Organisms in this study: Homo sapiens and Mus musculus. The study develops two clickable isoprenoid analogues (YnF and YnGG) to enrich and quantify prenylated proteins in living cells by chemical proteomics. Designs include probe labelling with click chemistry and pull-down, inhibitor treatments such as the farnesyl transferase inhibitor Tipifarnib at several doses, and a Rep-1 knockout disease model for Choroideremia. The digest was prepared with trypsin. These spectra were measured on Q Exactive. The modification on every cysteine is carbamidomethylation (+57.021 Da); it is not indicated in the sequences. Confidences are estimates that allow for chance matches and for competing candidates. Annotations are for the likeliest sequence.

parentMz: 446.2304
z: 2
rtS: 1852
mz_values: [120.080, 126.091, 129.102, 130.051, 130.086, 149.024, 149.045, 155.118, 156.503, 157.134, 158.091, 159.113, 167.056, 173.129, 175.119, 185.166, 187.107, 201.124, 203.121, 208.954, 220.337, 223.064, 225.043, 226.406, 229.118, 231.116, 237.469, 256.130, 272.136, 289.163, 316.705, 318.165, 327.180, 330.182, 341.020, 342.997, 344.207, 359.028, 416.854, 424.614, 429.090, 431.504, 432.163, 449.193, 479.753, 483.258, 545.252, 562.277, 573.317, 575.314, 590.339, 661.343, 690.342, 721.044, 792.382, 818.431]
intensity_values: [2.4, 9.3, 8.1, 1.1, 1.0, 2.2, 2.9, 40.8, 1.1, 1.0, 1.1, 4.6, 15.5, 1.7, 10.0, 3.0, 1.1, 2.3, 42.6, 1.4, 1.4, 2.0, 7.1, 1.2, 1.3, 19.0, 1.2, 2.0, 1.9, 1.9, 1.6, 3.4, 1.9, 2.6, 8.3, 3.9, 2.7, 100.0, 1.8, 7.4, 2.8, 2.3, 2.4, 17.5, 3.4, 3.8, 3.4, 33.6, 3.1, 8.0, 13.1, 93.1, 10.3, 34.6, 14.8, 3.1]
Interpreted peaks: [(661.34, "y5+"), (203.12, "a2+"), (562.28, "y4+"), (231.12, "b2+"), (792.38, "y6+"), (175.12, "y1+"), (545.25, "y4-NH3+"), (330.18, "b3+"), (158.09, "y1-NH3+")]
Proposed peptide: VMVNLCR 65%; VMVLNCR 20%
Measured neutral mass: 890.446 Da